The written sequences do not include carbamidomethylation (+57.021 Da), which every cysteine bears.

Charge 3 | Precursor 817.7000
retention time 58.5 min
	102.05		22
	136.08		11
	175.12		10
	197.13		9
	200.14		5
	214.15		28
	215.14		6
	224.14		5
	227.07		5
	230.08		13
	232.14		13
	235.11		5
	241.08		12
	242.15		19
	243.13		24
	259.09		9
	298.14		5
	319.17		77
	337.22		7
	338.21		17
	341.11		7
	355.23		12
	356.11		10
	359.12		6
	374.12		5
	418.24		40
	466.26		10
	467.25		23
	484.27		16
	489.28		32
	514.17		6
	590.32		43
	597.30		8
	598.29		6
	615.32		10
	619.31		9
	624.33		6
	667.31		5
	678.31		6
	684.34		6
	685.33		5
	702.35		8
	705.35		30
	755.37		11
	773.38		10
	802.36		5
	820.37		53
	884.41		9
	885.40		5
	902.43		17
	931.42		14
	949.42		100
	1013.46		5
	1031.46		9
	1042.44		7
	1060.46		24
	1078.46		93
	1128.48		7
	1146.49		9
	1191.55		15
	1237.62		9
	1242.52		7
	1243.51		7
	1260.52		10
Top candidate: QILEMSAEEDNLEEDDTAVSGR [very strong, 99%]
Explained intensity: 88%
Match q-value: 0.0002
Matched peaks: 102.05 imm E, 175.12 y1, 214.15 a2, 215.14 LE-CO internal, 224.14 b2-H2O, 230.08 DN internal, 232.14 y2, 241.08 EE-H2O internal, 242.15 b2, 243.13 LE internal, 259.09 EE internal, 319.17 y3, 337.22 b3-H2O, 338.21 b3-NH3, 341.11 EDN-H2O internal, 355.23 b3, 356.11 EED-H2O internal, 359.12 EDN internal, 374.12 EED internal, 418.24 y4, 466.26 b4-H2O, 467.25 b4-NH3, 484.27 b4, 489.28 y5, 590.32 y6, 597.30 b5-H2O, 598.29 b5-NH3, 615.32 b5, 684.34 b6-H2O, 702.35 b6, 705.35 y7, 755.37 b7-H2O, 773.38 b7, 820.37 y8, 884.41 b8-H2O, 885.40 b8-NH3, 902.43 b8, 949.42 y9, 1013.46 b9-H2O, 1031.46 b9, 1060.46 y10-H2O, 1078.46 y10, 1128.48 b10-H2O, 1146.49 b10, 1191.55 y11, 1242.52 b11-H2O, 1243.51 b11-NH3

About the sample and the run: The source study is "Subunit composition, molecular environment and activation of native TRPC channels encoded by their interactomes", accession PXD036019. The study's record names Mus musculus and Rattus norvegicus. Recorded for this sample: material: brain plasma membrane-enriched fraction; genotype: TRPC1 knockout; treatment: affinity purification with anti-TRPC1 antibodies (1A+1B); extract: solubilised in ComplexioLyte CL-91. Cleaved with trypsin.